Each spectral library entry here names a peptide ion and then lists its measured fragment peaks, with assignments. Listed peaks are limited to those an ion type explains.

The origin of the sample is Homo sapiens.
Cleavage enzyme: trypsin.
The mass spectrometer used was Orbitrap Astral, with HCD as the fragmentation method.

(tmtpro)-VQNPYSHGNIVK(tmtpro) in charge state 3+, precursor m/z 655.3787
646.383 999 b3
110.071 826 Imm-H
404.283 512 b1
550.386 494 y2
451.322 471 y1
376.287 365 a1
993.521 352 b6
975.516 267 b6-H2O
651.329 265 b9²⁺
486.299 220 y6²⁺
195.087 213 internal HG
305.213 202 tag ion
708.387 168 y10-NH3²⁺
649.365 155 prec-H2O³⁺
207.087 127 internal SH-H2O
532.347 126 b2
225.097 125 internal SH
396.161 109 internal SHGN
663.471 108 y3
629.362 106 b3-NH3
Certainty: 99%

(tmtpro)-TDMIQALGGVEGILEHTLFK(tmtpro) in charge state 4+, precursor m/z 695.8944
652.329 999 b3
451.321 882 y1
812.515 762 y4
745.928 683 y10²⁺
521.287 398 b2
765.413 389 b4
1078.621 280 y6
964.520 277 b6
598.395 274 y2
949.583 214 y5
242.151 196 internal ALG
1831.979 188 b15
313.186 147 internal IQA
Certainty: 99%